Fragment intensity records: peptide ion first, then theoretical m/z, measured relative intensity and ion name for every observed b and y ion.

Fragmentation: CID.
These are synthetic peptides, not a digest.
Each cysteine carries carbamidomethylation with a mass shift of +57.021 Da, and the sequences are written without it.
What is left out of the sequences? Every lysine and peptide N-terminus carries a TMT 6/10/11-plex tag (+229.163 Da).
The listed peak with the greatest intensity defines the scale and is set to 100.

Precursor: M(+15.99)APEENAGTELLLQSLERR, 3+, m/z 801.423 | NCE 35
(978.013, 100) <y17^2+>
(1013.532, 67) <y18^2+>
(864.966, 39) <y15^2+>
(1114.575, 35) <b18^2+>
(331.220, 32) <y2>
(564.348, 31) <y9^2+>
(743.423, 30) <y13^2+>
(1014.605, 29) <y8>
(377.206, 13) <b1>
(674.338, 13) <b4>
(707.904, 13) <y12^2+>
(448.243, 11) <b2>
(988.461, 10) <b7>
(507.806, 9) <y8^2+>
(1275.572, 9) <b10>
(573.347, 6) <y4>
(1045.482, 6) <b8>
(901.521, 5) <y7>
(917.424, 5) <b6>
(451.264, 4) <y7^2+>
(788.437, 4) <y6>
(1388.656, 4) <b11>
(287.177, 3) <y4^2+>
(460.263, 3) <y3>
(628.870, 3) <y10^2+>
(1146.530, 3) <b9>
(1501.741, 3) <b12>
(1614.825, 3) <b13>
(230.635, 2) <y3^2+>
(660.379, 2) <y5>
(330.693, 1) <y5^2+>
(394.722, 1) <y6^2+>

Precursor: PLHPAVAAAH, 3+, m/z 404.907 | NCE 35
(529.321, 100) <b9^2+>
(318.677, 92) <y7^2+>
(577.366, 55) <b3>
(539.294, 30) <y6>
(156.077, 23) <y1>
(468.257, 20) <y5>
(493.803, 19) <b8^2+>
(440.307, 16) <b2>
(289.187, 14) <b3^2+>
(373.232, 12) <b5^2+>
(458.284, 11) <b7^2+>
(636.346, 11) <y7>
(369.188, 7) <y4>
(422.766, 6) <b6^2+>
(337.713, 4) <b4^2+>
(227.114, 2) <y2>
(270.150, 2) <y6^2+>
(298.151, 2) <y3>
(327.223, 1) <b1>
(387.206, 1) <y8^2+>

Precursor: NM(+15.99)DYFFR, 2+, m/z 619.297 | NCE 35
(632.319, 100) <y4>
(606.275, 38) <b3>
(916.407, 11) <b5>
(1063.476, 8) <b6>
(769.339, 5) <b4>
(316.663, 4) <y4^2+>
(344.213, 3) <b1>
(747.346, 3) <y5>
(322.187, 2) <y2>
(469.256, 2) <y3>
(175.119, 1) <y1>
(894.381, 1) <y6>

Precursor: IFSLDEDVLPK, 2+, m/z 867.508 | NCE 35
(473.328, 100) <y2>
(1049.535, 53) <b7>
(1261.688, 44) <b9>
(805.466, 43) <b5>
(1148.604, 33) <b8>
(685.481, 26) <y4>
(929.551, 22) <y6>
(586.413, 14) <y3>
(376.276, 13) <y1>
(577.355, 13) <b3>
(343.254, 12) <b1>
(934.508, 11) <b6>
(1044.578, 11) <y7>
(490.323, 10) <b2>
(1391.762, 10) <y10>
(800.508, 9) <y5>
(1244.694, 9) <y9>
(690.439, 8) <b4>
(1157.661, 4) <y8>

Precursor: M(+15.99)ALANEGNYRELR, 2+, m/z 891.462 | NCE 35
(850.453, 100) <y6>
(907.474, 19) <y7>
(288.203, 12) <y2>
(875.449, 11) <b6>
(1494.721, 8) <b11>
(703.363, 5) <y12^2+>
(804.406, 5) <b12^2+>
(1607.805, 3) <b12>
(417.246, 2) <y3>
(561.327, 2) <b3>
(683.343, 2) <b10^2+>
(736.410, 2) <y5>
(746.407, 2) <b5>
(747.864, 2) <b11^2+>
(1036.517, 2) <y8>
(1221.597, 2) <y10>
(573.347, 1) <y4>
(632.364, 1) <b4>
(667.844, 1) <y11^2+>
(1046.514, 1) <b8>
(1150.560, 1) <y9>
(1365.678, 1) <b10>
(1405.718, 1) <y12>

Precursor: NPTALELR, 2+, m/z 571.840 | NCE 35
(855.477, 100) <b6>
(288.203, 74) <y2>
(799.467, 52) <y7>
(344.213, 31) <b1>
(726.435, 21) <b5>
(613.351, 17) <b4>
(968.561, 11) <b7>
(175.119, 8) <y1>
(542.314, 5) <b3>
(530.330, 2) <y4>
(601.367, 2) <y5>
(702.414, 2) <y6>
(400.237, 1) <y7^2+>
(441.266, 1) <b2>

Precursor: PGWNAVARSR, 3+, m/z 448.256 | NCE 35
(584.825, 100) <b9^2+>
(570.324, 95) <b3>
(684.367, 92) <b4>
(755.404, 89) <b5>
(384.244, 81) <b2>
(489.289, 73) <y4>
(541.309, 62) <b8^2+>
(418.252, 32) <y3>
(175.119, 30) <y1>
(508.773, 30) <y9^2+>
(588.358, 30) <y5>
(330.201, 27) <y6^2+>
(387.222, 27) <y7^2+>
(262.151, 22) <y2>
(294.682, 22) <y5^2+>
(659.395, 16) <y6>
(245.148, 14) <y4^2+>
(480.262, 14) <y8^2+>
(131.579, 11) <y2^2+>
(209.630, 8) <y3^2+>
(854.472, 8) <b6>
(327.223, 5) <b1>
(773.438, 3) <y7>
(925.509, 3) <b7>

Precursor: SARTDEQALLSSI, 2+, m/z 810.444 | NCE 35
(657.864, 100) <b10^2+>
(601.322, 80) <b9^2+>
(701.380, 57) <b11^2+>
(744.896, 37) <b12^2+>
(544.780, 34) <b8^2+>
(760.415, 27) <b5>
(1201.637, 13) <b9>
(731.430, 9) <y7>
(509.262, 8) <b7^2+>
(616.828, 8) <y11^2+>
(1088.553, 7) <b8>
(1314.721, 7) <b10>
(445.232, 5) <b6^2+>
(889.458, 5) <b6>
(1017.516, 5) <b7>
(603.371, 4) <y6>
(645.388, 3) <b4>
(652.346, 3) <y12^2+>
(388.239, 1) <b2>
(532.334, 1) <y5>
(860.472, 1) <y8>
(1303.685, 1) <y12>

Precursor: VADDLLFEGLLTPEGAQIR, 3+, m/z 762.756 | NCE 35
(770.416, 100) <y7>
(871.463, 57) <y8>
(856.498, 22) <b6>
(1189.630, 15) <b9>
(1302.714, 15) <b10>
(984.547, 14) <y9>
(544.320, 11) <y5>
(743.414, 9) <b5>
(1003.566, 8) <b7>
(1132.609, 8) <b8>
(673.363, 7) <y6>
(772.428, 7) <y14^2+>
(385.711, 6) <y7^2+>
(416.262, 5) <y3>
(515.303, 4) <b3>
(487.299, 3) <y4>
(630.330, 3) <b4>
(1415.798, 3) <b11>
(1516.846, 3) <b12>
(288.203, 2) <y2>
(436.235, 2) <y8^2+>
(549.319, 2) <y10^2+>
(577.830, 2) <y11^2+>
(715.886, 2) <y13^2+>
(1097.631, 1) <y10>
(1154.653, 1) <y11>

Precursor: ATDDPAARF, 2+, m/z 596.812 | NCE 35
(561.314, 100) <y5>
(632.309, 94) <b4>
(517.282, 19) <b3>
(676.341, 9) <y6>
(514.272, 4) <b8^2+>
(396.188, 3) <y7^2+>
(800.399, 2) <b6>
(301.207, 1) <b1>
(871.436, 1) <b7>